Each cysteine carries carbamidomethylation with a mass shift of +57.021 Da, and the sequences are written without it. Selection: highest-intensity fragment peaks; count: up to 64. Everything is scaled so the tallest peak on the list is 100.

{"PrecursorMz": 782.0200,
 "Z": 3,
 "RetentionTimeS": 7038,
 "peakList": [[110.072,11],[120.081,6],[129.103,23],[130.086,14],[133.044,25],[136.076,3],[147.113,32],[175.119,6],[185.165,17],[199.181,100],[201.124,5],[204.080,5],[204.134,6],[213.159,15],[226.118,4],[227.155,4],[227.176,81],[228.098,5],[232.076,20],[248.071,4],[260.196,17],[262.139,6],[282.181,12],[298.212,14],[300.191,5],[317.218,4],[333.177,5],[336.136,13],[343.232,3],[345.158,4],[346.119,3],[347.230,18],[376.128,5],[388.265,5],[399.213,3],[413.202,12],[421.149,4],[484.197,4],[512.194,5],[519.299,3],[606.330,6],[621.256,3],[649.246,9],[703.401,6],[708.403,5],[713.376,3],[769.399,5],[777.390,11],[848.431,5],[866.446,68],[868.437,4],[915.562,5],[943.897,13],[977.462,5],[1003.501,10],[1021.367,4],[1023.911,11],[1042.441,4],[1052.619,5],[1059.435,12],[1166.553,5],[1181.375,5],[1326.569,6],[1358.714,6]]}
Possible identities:
- LLACSQCGQCYHPYCVSIK: 99%
Molecular formula: C99H154N28O30S4 | Calculated monoisotopic mass: 2343.0269 Da | Intensity explained: 72% | From protein: Histone-lysine N-methyltransferase 2C (KMT2C, Q8NEZ4) | Location: 974-992 | Taxon: Homo sapiens
Matched peaks: H immonium at 110.072, y(1)-H2O at 129.103, y(1)-NH3 at 130.086, C(cam) immonium at 133.044, Y immonium at 136.076, y(1) at 147.113, a(2) at 199.181, int. SI at 201.124, int. AC-CO at 204.080, b(2) at 227.176, int. AC at 232.076, int. CS at 248.071, y(2) at 260.196, int. VSI-H2O at 282.181, b(3) at 298.212, int. VSI at 300.191, int. LAC at 345.158, int. QCG at 346.119, y(3) at 347.230, int. CSQ at 376.128, y(5) at 606.330, y(6) at 769.399, y(7)-H2O at 848.431, y(7) at 866.446, y(15)²⁺ at 943.897, y(8) at 1003.501, y(16)²⁺ at 1023.911, y(17)²⁺ at 1059.435, y(9) at 1166.553
Looks chimeric with: EMGGHHIVALCVLK [z=2] - b(5) at 512.194, y(4) at 519.299, b(6) at 649.246, y(8) at 915.562

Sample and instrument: Sampled organism(s): Homo sapiens. Sample conditions: strain: HEK293T; material: cells; method: Q Exactive, data-dependent MS/MS. The sample was digested using trypsin. The fragments were produced by HCD.